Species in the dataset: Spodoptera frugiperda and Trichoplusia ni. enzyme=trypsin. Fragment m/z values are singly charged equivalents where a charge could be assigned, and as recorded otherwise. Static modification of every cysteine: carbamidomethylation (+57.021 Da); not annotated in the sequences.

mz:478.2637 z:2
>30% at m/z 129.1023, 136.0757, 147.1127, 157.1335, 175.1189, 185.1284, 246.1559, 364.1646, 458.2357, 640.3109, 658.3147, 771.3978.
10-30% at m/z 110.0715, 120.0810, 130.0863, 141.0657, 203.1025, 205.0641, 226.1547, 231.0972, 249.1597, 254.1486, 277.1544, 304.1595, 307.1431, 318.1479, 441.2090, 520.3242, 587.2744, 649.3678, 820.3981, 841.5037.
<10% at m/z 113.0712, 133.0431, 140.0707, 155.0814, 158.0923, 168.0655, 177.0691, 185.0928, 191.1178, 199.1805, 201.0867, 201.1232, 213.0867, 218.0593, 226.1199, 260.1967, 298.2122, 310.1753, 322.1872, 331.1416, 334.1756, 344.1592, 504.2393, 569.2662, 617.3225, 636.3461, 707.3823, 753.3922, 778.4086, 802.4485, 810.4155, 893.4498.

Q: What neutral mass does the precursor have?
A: A neutral mass of 954.513 Da follows from (m/z − 1.00728) × 2.

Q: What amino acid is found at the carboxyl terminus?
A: That is arginine (R).

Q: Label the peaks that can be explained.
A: 175.1189 = y1 +R, 246.1559 = y2 +A, 458.2357 = y4 +PD, 587.2744 = y5 +E, 658.3147 = y6 +A, 771.3978 = y7 +I, 185.1284 = b2 +AL, 298.2122 = b3 +I, 158.0923 = y1-NH3, 344.1592 = y3-NH3, 441.2090 = y4-NH3, 569.2662 = y5-H2O, 640.3109 = y6-H2O, 753.3922 = y7-H2O, 157.1335 = a2, 185.0928 = int. PD-CO, 201.0867 = int. AE, 213.0867 = int. PD

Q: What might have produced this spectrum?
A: ALIAEPDAR [99%]